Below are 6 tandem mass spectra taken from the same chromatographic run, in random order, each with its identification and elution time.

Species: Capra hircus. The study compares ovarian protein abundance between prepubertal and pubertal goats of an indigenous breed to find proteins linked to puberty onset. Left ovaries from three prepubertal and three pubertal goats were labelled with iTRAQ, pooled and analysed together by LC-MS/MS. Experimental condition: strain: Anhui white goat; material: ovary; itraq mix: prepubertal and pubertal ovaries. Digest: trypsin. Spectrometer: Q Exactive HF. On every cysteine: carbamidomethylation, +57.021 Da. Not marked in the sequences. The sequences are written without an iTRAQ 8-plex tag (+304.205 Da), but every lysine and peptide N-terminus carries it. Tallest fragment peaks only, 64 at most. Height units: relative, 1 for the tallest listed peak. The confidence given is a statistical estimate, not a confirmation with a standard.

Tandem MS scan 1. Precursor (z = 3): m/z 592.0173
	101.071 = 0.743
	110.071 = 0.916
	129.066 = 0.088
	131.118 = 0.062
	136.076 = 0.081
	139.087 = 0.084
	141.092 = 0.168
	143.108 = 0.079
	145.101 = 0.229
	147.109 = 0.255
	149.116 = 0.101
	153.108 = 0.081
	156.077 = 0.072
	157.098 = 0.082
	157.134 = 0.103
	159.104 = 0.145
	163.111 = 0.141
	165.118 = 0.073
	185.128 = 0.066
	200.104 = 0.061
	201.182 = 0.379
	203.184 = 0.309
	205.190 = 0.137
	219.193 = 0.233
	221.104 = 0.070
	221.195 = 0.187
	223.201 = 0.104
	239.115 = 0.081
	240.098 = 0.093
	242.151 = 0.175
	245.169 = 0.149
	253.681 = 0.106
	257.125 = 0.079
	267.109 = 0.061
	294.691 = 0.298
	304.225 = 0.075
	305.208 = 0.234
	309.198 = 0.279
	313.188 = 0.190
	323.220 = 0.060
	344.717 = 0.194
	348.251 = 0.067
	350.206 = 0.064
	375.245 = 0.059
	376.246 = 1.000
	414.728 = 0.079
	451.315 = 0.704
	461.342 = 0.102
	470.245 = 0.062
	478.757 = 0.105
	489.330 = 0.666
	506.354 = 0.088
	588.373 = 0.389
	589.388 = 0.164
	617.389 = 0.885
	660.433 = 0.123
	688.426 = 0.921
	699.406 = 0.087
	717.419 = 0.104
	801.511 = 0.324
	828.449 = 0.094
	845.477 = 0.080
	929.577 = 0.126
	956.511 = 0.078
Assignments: 376.246 b1+ | 688.426 b4+ | 110.071 imm. H | 617.389 b3+ | 101.071 imm. Q | 451.315 y1+ | 489.330 b2+ | 588.373 y2+ | 801.511 b5+ | 294.691 y2++ | 313.188 internal LQA | 242.151 internal LQ | 589.388 a3+ | 929.577 b6+ | 660.433 a4+ | 478.757 y5-NH3++ | 717.419 y3+ | 157.134 internal AL-CO | 461.342 a2+ | 828.449 y4-NH3+ | 699.406 y3-H2O+ | 239.115 internal EH-CO | 845.477 y4+ | 414.728 y4-NH3++ | 257.125 internal QQ | 956.511 y5-NH3+ | 348.251 a1+ | 185.128 internal AL | 350.206 y3-H2O++ | 200.104 internal QA | 267.109 internal EH
Top hit: ALQALQQEHK (0.99)
Recorded at 34.0 min

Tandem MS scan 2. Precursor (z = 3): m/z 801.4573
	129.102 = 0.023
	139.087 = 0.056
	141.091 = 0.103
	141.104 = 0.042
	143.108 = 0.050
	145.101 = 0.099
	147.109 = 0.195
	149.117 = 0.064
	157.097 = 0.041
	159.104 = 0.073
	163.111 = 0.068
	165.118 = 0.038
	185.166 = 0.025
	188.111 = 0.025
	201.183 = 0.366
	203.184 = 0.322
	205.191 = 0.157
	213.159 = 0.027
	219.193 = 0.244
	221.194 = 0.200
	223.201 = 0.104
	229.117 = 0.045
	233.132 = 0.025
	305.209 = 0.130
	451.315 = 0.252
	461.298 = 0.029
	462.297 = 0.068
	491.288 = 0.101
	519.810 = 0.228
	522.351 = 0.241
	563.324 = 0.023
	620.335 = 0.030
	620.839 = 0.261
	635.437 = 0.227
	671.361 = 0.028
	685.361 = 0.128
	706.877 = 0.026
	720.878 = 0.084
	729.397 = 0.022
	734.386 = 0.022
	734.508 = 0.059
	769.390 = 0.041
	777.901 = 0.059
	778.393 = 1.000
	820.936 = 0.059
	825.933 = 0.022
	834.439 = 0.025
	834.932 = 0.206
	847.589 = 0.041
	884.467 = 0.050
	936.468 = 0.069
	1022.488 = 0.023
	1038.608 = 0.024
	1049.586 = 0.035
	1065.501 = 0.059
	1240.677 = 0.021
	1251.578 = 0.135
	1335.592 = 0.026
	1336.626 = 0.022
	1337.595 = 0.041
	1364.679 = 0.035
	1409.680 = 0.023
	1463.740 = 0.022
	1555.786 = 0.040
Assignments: 778.393 b8++ | 620.839 b5++ | 451.315 y1+ | 522.351 y2+ | 519.810 b3++ | 635.437 y3+ | 834.932 b9++ | 305.209 intact tag | 685.361 b6++ | 491.288 b1+ | 720.878 b7++ | 462.297 b2++ | 734.508 y4+ | 884.467 b10++ | 229.117 internal DL | 769.390 b8-H2O++ | 847.589 y5+ | 1555.786 b8+ | 213.159 internal LV | 185.166 internal LV-CO | 1038.608 b3+ | 563.324 b4++ | 825.933 b9-H2O++ | 1240.677 b5+
Top hit: WKDSDEADLVLAK (0.99)
Recorded at 42.4 min

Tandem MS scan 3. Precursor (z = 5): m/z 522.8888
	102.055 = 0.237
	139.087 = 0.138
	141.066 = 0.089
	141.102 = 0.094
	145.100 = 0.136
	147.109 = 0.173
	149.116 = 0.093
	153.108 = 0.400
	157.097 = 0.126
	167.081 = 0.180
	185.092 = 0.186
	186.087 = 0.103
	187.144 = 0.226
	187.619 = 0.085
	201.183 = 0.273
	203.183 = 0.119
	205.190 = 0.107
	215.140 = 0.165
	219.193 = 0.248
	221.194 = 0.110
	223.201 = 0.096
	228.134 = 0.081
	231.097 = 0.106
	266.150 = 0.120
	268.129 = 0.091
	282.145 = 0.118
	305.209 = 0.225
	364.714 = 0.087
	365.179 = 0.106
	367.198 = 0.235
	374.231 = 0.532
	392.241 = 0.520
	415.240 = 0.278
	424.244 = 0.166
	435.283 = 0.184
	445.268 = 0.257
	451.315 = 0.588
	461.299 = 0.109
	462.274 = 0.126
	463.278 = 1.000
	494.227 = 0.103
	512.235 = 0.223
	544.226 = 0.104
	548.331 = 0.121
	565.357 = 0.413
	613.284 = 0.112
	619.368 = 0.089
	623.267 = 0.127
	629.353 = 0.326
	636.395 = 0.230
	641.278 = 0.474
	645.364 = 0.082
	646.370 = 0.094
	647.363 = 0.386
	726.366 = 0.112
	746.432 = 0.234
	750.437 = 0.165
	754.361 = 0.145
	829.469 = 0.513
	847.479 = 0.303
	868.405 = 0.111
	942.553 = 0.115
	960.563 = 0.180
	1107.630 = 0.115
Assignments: 463.278 b2+ | 451.315 y1+ | 392.241 b1+ | 829.469 b6-H2O+ | 641.278 internal PPSTEE | 565.357 y2+ | 647.363 b4+ | 629.353 b4-H2O+ | 847.479 b6+ | 445.268 b2-H2O+ | 102.055 imm. E | 746.432 b5+ | 636.395 y3+ | 187.144 internal TL-CO | 305.209 intact tag | 512.235 internal PPSTE | 185.092 internal PS | 435.283 a2+ | 960.563 b7+ | 167.081 internal PS-H2O | 215.140 internal TL | 750.437 y4+ | 157.097 internal PS-CO | 548.331 y2-NH3+ | 282.145 internal PPS | 1107.630 b8+ | 942.553 b7-H2O+ | 231.097 internal TE | 544.226 internal PSTEE | 186.087 internal NA | 619.368 y3-NH3+ | 228.134 internal LN
Top hit: SAPSVTLFPPSTEELNANK (0.99)
Recorded at 47.5 min

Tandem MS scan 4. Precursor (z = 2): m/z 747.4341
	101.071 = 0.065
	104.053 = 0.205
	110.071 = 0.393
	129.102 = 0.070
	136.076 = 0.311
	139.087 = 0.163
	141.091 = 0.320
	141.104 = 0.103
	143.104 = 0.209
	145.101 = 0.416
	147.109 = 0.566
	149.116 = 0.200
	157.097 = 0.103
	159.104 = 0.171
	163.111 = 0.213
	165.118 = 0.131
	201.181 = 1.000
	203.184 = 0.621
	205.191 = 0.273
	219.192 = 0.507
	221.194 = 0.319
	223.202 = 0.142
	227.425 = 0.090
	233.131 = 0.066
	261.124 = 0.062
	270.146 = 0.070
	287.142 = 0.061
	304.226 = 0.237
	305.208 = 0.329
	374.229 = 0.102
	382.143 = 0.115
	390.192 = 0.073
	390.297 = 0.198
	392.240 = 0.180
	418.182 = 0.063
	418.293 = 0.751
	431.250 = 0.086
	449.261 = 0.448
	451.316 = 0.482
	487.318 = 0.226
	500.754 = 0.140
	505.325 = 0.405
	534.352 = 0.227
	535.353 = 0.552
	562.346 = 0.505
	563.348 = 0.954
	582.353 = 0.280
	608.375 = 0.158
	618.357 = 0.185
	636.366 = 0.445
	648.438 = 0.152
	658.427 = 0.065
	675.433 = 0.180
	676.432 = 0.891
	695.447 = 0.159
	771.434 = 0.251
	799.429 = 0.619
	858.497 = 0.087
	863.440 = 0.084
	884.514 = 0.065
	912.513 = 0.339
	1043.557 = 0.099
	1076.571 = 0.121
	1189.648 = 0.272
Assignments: 418.293 b1+ | 799.429 b4+ | 451.316 y1+ | 636.366 b3+ | 505.325 b2+ | 912.513 b5+ | 305.208 intact tag | 136.076 imm. Y | 582.353 y2+ | 771.434 a4+ | 487.318 b2-H2O+ | 104.053 imm. M | 390.297 a1+ | 618.357 b3-H2O+ | 695.447 y3+ | 608.375 a3+ | 1076.571 y6+ | 382.143 internal SMY | 1043.557 b6+ | 858.497 y4+ | 884.514 a5+
Top hit: LSMYLMK (0.99)
Recorded at 49.8 min

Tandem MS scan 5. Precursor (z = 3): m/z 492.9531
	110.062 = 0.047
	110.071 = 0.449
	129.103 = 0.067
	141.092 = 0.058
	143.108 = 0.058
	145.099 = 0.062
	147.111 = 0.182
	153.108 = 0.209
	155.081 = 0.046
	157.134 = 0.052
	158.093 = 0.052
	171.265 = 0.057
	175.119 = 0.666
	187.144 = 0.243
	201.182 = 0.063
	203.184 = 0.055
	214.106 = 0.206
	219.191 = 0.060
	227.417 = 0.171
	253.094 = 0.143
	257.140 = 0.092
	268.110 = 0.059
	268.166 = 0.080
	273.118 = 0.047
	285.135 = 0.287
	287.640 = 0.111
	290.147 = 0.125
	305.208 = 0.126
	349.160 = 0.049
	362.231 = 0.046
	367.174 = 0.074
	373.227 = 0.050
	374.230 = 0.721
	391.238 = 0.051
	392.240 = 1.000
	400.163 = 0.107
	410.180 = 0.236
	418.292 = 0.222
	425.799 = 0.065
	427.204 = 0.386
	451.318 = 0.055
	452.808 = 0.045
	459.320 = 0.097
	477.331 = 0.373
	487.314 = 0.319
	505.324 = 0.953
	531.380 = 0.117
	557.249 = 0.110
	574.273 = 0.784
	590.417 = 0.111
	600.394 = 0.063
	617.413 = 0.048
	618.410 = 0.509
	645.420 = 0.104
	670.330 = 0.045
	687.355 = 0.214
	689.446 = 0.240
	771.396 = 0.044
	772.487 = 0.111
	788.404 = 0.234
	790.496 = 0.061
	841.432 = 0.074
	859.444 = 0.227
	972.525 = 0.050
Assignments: 392.240 b1+ | 505.324 b2+ | 574.273 y4+ | 175.119 y1+ | 618.410 b3+ | 110.071 imm. H | 427.204 y3+ | 477.331 a2+ | 487.314 b2-H2O+ | 285.135 internal FH | 689.446 b4+ | 410.180 y3-NH3+ | 788.404 y6+ | 859.444 y7+ | 687.355 y5+ | 214.106 y3++ | 253.094 internal HD | 290.147 y2+ | 287.640 y4++ | 590.417 a3+ | 772.487 b5-H2O+ | 557.249 y4-NH3+ | 400.163 internal FHD | 257.140 internal FH-CO | 841.432 y7-H2O+ | 600.394 b3-H2O+ | 790.496 b5+ | 158.093 y1-NH3+ | 972.525 y8+ | 273.118 y2-NH3+ | 670.330 y5-NH3+
Top hit: SLLATIFHDR (0.99)
Recorded at 51.8 min

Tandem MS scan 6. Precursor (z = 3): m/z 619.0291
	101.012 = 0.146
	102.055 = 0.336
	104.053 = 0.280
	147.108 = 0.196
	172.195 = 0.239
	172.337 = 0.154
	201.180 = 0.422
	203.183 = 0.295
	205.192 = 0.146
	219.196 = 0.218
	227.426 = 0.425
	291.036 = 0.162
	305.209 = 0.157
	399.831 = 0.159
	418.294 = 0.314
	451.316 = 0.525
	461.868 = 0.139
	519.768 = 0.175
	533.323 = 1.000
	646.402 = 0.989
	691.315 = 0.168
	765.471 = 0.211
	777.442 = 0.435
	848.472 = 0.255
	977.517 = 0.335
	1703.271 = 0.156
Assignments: 533.323 b2+ | 646.402 b3+ | 451.316 y1+ | 777.442 b4+ | 102.055 imm. E | 977.517 b6+ | 418.294 b1+ | 104.053 imm. M | 848.472 b5+ | 765.471 y4+ | 305.209 intact tag
Top hit: LDLMAEISNLK (0.99)
Recorded at 57.7 min